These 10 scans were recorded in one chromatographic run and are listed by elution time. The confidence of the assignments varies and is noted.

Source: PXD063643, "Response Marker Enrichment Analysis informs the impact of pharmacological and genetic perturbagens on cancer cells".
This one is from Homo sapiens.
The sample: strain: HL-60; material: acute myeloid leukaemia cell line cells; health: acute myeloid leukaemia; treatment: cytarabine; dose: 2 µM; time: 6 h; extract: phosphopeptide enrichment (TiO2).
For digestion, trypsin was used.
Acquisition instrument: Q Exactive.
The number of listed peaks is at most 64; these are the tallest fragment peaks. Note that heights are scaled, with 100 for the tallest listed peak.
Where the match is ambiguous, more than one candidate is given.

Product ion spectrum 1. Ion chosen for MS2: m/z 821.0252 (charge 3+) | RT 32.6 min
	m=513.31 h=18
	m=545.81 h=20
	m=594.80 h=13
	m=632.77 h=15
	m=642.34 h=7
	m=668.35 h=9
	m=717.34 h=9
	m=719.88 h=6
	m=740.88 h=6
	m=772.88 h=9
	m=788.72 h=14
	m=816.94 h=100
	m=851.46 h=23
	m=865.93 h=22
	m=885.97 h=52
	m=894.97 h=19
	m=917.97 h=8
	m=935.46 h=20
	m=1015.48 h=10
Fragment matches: y4 513.31 | y10++ 594.80 | y13++ +SAS 717.34 | y16++ +PSL 865.93 | y10-H3PO4++ 545.81 | y13-H3PO4++ 668.35 | y16-H3PO4++ 816.94
Peptide: TSQC[+57.0215]SS[+79.9663]PSLSASPGS[+79.9663]PTRPQIR
Reliability: less likely
Lower-ranked matches: TS[+79.9663]QC[+57.0215]SSPSLSASPGS[+79.9663]PTRPQIR (less likely); T[+79.9663]SQC[+57.0215]SSPSLSASPGS[+79.9663]PTRPQIR (less likely); TSQC[+57.0215]S[+79.9663]SPSLSASPGS[+79.9663]PTRPQIR (less likely)
Localization is not certain.

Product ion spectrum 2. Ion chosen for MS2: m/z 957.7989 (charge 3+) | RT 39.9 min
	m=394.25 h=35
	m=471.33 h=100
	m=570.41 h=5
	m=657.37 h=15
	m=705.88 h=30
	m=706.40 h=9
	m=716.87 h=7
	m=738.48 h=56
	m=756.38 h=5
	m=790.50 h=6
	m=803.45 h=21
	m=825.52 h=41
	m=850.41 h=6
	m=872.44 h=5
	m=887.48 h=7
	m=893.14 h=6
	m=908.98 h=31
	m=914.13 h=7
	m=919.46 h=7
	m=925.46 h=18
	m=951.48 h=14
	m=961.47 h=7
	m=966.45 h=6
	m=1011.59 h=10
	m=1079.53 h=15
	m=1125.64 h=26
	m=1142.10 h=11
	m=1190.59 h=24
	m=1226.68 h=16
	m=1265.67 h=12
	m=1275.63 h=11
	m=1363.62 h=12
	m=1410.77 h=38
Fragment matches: y4 471.33 | y5 +V 570.41 | y7 +PA 738.48 | y8 +S 825.52 | y9 +W 1011.59 | y10 +N 1125.64 | y11 +T 1226.68 | y12++ +S 657.37 | y13 +P 1410.77 | y13++ 705.88 | b4 394.25 | b9 951.48 | b10 +Q 1079.53 | y22-H3PO4++ 1190.59 | b13-H3PO4 1363.62
Peptide: KPPAPPS[+79.9663]PVQSQS[+79.9663]PSTNWSPAVPVKK
Reliability: more likely than not
Lower-ranked matches: KPPAPPS[+79.9663]PVQS[+79.9663]QSPSTNWSPAVPVKK (less likely)
Localization is not certain.
Protein match: Serine/arginine repetitive matrix protein 1 (SRRM1, Q8IYB3)

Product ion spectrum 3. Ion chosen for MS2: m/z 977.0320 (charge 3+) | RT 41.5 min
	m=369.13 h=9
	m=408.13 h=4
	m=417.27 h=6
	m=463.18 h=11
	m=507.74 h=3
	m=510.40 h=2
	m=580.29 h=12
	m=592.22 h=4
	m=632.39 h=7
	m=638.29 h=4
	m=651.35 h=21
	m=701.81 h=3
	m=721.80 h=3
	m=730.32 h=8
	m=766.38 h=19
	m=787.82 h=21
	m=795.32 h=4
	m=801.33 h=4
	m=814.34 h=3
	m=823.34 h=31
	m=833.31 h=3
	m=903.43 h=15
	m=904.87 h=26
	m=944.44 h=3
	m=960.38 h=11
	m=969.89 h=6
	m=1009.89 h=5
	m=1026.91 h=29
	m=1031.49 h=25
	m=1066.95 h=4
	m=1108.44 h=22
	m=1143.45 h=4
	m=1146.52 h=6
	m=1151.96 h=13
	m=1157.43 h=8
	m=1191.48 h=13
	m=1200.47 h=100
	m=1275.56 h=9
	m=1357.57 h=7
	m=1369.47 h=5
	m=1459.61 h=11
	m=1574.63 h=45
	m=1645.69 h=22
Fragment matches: y5 651.35 | y6 +D 766.38 | y7 +H 903.43 | y8 +Q 1031.49 | y9 +D 1146.52 | y10 +E 1275.56 | y10++ 638.29 | y18++ 1157.43 | y8-NH3++ 507.74 | y12-H3PO4 1459.61 | y12-H3PO4++ 730.32 | y13-H3PO4 1574.63 | y13-H3PO4++ 787.82 | y14-H3PO4 1645.69 | y14-H3PO4++ 823.34 | y15-H3PO4++ 904.87 | y17-H3PO4++ 1026.91 | y18-H3PO4++ 1108.44 | y19-H3PO4++ 1151.96 | y20-H3PO4++ 1200.47 | b23-NH3++ 1369.47 | int(PSYD) 463.18
Peptide: EGMNPSYDEYADS[+79.9663]DEDQHDAYLER
Reliability: almost certain
Modifications: phosphorylation on S13
Theoretical neutral mass: 2928.0706 Da
Protein match: FACT complex subunit SSRP1 (SSRP1, Q08945)

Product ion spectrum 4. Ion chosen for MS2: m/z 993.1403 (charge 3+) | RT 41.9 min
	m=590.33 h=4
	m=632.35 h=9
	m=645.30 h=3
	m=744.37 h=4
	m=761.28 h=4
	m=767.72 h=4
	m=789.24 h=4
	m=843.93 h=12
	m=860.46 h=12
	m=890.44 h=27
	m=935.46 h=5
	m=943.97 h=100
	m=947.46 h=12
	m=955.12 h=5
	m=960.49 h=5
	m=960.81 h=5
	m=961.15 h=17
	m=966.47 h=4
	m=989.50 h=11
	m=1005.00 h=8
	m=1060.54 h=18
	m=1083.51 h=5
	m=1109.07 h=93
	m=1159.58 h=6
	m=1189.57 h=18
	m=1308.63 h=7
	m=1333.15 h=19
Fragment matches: y6 590.33 | y10 860.46 | y11 +E 989.50 | y12 +A 1060.54 | y13 +E 1189.57 | y18++ 890.44 | y19++ +N 947.46 | y22++ +PLL 1109.07 | y23++ +T 1159.58 | b6 761.28 | y14-H2O 1308.63 | y26-NH3++ 1333.15 | precursor-H3PO4+++ 960.49
Peptide: S[+79.9663]KSYNTPLLNPVQEHEAEGAAAGGTSIR
Reliability: about even
Lower-ranked matches: SKS[+79.9663]YNTPLLNPVQEHEAEGAAAGGTSIR (less likely); SKSY[+79.9663]NTPLLNPVQEHEAEGAAAGGTSIR (less likely); SKSYNT[+79.9663]PLLNPVQEHEAEGAAAGGTSIR (less likely)
Localization is not certain.
Protein match: Proline-rich protein 5 (PRR5, P85299)

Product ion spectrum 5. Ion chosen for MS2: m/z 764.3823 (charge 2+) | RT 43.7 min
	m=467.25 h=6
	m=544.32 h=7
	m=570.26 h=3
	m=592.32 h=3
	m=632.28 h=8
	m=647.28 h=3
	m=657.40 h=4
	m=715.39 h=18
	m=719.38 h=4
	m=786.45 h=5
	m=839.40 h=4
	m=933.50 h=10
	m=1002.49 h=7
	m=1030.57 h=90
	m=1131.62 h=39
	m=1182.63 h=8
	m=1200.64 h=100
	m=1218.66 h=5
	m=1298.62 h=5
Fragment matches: y4 544.32 | y5 +L 657.40 | y6 +E 786.45 | y7 +F 933.50 | y8 +P 1030.57 | y9 +T 1131.62 | y10 +S[+79.9663] 1298.62 | y10-H3PO4 1200.64 | precursor-H3PO4++ 715.39
Peptide: TKS[+79.9663]TPFELIQQR
Reliability: about even
Lower-ranked matches: TKST[+79.9663]PFELIQQR (less likely); T[+79.9663]KSTPFELIQQR (less likely)
Localization is not certain.
Protein match: Tyrosine-protein phosphatase non-receptor type 22 (PTPN22, Q9Y2R2)

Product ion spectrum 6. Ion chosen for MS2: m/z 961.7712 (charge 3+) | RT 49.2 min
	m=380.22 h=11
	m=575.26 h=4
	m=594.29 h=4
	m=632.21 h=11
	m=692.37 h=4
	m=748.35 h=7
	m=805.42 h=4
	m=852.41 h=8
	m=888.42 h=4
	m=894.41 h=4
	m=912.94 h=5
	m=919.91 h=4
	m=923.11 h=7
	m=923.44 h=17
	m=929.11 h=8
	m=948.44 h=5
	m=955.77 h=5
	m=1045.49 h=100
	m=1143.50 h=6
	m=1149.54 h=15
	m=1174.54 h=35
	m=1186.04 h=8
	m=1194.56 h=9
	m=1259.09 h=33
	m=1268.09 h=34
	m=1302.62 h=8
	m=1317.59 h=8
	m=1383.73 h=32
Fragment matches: y8 748.35 | y10 +AE 948.44 | y11 +P 1045.49 | y12 +E 1174.54 | y13 +K 1302.62 | y17++ 852.41 | b16++ 919.91 | y24-H3PO4++ 1194.56 | y25-H3PO4++ 1268.09 | b3-H2O 380.22 | precursor-H3PO4+++ 929.11 | precursor-H2O+++ 955.77
Peptide: HLFSS[+79.9663]TENLAAGSWKEPAEGGGLSSDR
Reliability: less likely
Lower-ranked matches: HLFS[+79.9663]STENLAAGSWKEPAEGGGLSSDR (less likely); HLFSST[+79.9663]ENLAAGSWKEPAEGGGLSSDR (less likely)
Localization is not certain.
Protein match: Rab11 family-interacting protein 1 (RAB11FIP1, Q6WKZ4)

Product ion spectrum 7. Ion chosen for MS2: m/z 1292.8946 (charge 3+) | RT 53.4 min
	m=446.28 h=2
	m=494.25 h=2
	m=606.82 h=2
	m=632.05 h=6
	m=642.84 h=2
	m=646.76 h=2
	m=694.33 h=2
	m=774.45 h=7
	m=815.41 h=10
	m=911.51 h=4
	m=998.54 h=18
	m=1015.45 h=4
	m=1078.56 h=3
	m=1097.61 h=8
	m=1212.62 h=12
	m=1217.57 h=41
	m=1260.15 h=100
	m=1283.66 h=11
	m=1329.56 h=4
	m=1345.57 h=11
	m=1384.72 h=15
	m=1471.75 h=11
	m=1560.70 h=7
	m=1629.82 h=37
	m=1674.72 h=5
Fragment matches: y4 446.28 | y7 +TNL 774.45 | y8 +H 911.51 | y9 +S 998.54 | y10 +V 1097.61 | y11 +D 1212.62 | y11++ 606.82 | y12 +A 1283.66 | y13 +T 1384.72 | y14 +S 1471.75 | y16 +SA 1629.82 | y16++ 815.41 | y23++ 1217.57 | b10-H3PO4 1015.45 | b13-H3PO4 1345.57
Peptide: KSMS[+79.9663]EDGGLQESNPC[+57.0215]ADDFVSASTADVSHTNLGTIR
Reliability: about even
Lower-ranked matches: KS[+79.9663]MSEDGGLQESNPC[+57.0215]ADDFVSASTADVSHTNLGTIR (about even); KSMSEDGGLQES[+79.9663]NPC[+57.0215]ADDFVSASTADVSHTNLGTIR (less likely)
Localization is not certain.
Protein match: Late secretory pathway protein AVL9 homolog (AVL9, Q8NBF6)

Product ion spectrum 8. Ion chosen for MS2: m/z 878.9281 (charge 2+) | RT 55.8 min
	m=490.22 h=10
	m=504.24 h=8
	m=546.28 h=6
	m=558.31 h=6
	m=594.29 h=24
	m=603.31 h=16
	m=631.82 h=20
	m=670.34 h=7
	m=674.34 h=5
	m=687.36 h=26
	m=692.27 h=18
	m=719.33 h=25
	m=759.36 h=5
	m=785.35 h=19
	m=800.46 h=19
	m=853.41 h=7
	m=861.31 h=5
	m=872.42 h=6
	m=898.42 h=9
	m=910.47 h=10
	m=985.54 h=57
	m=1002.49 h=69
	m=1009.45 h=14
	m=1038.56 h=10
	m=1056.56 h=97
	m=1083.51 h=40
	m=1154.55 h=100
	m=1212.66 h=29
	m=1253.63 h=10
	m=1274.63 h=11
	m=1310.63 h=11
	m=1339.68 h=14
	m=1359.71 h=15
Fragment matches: y6 785.35 | y7 +L 898.42 | y9 +GQ 1083.51 | y10 +A 1154.55 | y11 +V 1253.63 | y12 +G 1310.63 | b5 504.24 | b6 +V 603.31 | b7 +A 674.34 | y6-H3PO4 687.36 | y7-H3PO4 800.46 | y8-NH3 1009.45 | y9-H3PO4 985.54 | y10-H3PO4 1056.56 | y12-H3PO4 1212.66 | y13-H3PO4 1359.71
Peptide: LADFGVAGQLTDT[+79.9663]QIK
Reliability: more likely than not
Lower-ranked matches: LADFGVAGQLT[+79.9663]DTQIK (less likely)
Localization is not certain.

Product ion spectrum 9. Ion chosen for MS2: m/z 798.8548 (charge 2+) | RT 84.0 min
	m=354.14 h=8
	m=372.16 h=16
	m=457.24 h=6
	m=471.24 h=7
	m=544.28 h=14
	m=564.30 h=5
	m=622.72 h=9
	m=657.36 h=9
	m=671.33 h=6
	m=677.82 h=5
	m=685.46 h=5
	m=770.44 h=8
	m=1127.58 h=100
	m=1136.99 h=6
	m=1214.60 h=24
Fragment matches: y3 +YFK 457.24 | y4 +S 544.28 | y5 +L 657.36 | y6 +L 770.44 | y9 +PME 1127.58 | y9++ 564.30 | y10 +S 1214.60
Peptide: S[+79.9663]GSASPMELLSYFK
Reliability: about even
Lower-ranked matches: SGS[+79.9663]ASPMELLSYFK (less likely); SGSAS[+79.9663]PMELLSYFK (less likely)
Localization is not certain.
Protein match: Myeloperoxidase (MPO, P05164)

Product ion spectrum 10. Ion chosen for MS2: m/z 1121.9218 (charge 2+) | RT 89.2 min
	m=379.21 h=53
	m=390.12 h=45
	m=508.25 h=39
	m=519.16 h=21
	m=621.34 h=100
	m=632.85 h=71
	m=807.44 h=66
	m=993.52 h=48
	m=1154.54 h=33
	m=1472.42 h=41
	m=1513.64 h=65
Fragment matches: y3 +GFR 379.21 | y4 +E 508.25 | y5 +L 621.34 | y7 +SV 807.44 | y8 +W 993.52
Peptide: [+42.0106]-S[+79.9663]DYENDDEC[+57.0215]WSVLEGFR
Reliability: about even
Lower-ranked matches: [+42.0106]-SDY[+79.9663]ENDDEC[+57.0215]WSVLEGFR (about even)
Localization is not certain.
Protein match: Caspase recruitment domain-containing protein 9 (CARD9, Q9H257)